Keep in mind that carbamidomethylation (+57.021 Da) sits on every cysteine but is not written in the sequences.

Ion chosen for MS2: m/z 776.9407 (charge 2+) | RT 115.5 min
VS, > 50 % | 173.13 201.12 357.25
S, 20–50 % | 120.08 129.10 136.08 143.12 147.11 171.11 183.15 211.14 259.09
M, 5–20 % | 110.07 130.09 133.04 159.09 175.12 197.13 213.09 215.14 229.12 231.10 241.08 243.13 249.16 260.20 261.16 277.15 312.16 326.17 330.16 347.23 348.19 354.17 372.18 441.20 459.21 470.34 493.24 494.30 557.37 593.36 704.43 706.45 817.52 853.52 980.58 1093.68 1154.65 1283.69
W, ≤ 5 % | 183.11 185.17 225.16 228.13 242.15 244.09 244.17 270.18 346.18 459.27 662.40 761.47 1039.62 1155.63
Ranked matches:
  VAVEDSVFLVFSLK, 0.90
Modified residues: none; Elemental formula: C74H117N15O21; Calculated mass: 1551.8548 Da; Error: +7.7 ppm; Share of listed intensity explained: 27%; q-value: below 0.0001; From protein: HEAT repeat-containing protein 1 (HEATR1, Q9H583); Position in protein: 781-794; Observed mass: 1551.867 Da; Residues the ladder does not order: V1-A2, S6-V7
Matched peaks:
immonium F: 120.08
y1-H2O: 129.10
y1-NH3: 130.09
a2: 143.12
y1: 147.11
b2: 171.11
y2: 260.20
b3: 270.18
y3: 347.23
int(FSL): 348.19
y4: 494.30
y5: 593.36
y6: 706.45
y7: 853.52
y9: 1039.62
y10: 1154.65
y11: 1283.69
Looks chimeric with: SLEEIYLFSLPIK/2 at m/z 776.44, with b2 201.12, b3 330.16, y3 357.25, b4 459.21, y4 470.34, y5 557.37, y6 704.43, y7 817.52, y8 980.58

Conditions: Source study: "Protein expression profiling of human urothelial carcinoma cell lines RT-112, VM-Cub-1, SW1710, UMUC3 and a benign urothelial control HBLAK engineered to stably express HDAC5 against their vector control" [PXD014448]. Sample source (organism): Homo sapiens. Conditions of this sample: strain: UM-UC-3; material: cultured cells; genotype: HDAC5 overexpression (lentiviral); health: urothelial carcinoma; medium: DMEM GlutaMAX with 10% fetal calf serum. Proteolysis: trypsin. Fragment spectra were generated by HCD and measured on Q Exactive.